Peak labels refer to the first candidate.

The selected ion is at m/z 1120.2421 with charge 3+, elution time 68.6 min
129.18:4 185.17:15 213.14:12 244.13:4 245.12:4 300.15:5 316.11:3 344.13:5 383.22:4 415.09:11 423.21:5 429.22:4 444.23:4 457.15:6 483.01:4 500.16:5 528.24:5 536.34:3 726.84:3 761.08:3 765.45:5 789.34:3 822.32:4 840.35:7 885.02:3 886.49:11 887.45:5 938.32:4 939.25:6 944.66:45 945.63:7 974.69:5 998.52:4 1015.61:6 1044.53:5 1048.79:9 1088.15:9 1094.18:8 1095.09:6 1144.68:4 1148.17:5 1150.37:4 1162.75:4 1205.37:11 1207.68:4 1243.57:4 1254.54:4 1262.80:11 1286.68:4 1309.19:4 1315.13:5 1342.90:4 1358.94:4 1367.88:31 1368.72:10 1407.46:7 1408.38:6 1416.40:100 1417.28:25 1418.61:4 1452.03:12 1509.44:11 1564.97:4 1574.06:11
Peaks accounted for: y1-H2O 129.18, a2 185.17, b2 213.14, a4 429.22, b4 457.15, b5 528.24, y4 536.34, y6 789.34, y15(2+) 885.02, y7 886.49, y7 13C 887.45, y25(3+) 944.66, y8-NH3 998.52, y8 1015.61, y18(2+) 1048.79, y9 1144.68, y21(2+) 1205.37, y10 1243.57, y22(2+) or b12 1262.80, y24(2+) 1367.88, y25(2+) 1416.40, y26(2+) 1452.03, y27(2+) 1509.44, y28(2+) 1574.06
Leading candidate: IVEDAPPIDLQAEAQHTTGEVEEPPRYLLK, 99%
Modifications: none
Molecular formula: C149H236N38O50
Monoisotopic mass: 3357.7093 Da
Mass error: -1.4 ppm
Bond coverage: 14 of 29

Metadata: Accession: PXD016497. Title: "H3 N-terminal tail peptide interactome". organism=Xenopus laevis. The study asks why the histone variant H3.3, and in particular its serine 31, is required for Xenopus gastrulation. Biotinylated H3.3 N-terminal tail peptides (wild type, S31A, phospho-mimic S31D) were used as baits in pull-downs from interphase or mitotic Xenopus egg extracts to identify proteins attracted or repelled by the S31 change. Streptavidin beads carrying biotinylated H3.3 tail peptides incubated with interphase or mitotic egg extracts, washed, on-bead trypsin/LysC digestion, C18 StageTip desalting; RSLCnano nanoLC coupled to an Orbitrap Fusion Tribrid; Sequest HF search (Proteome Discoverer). Conditions of this sample: material: egg extract; extract: biotinylated H3.3 N-terminal tail peptide pull-down, streptavidin beads. The digest was prepared with trypsin. For these spectra the fragmentation method was HCD. The fragment scans are low resolution (about ±0.5 m/z).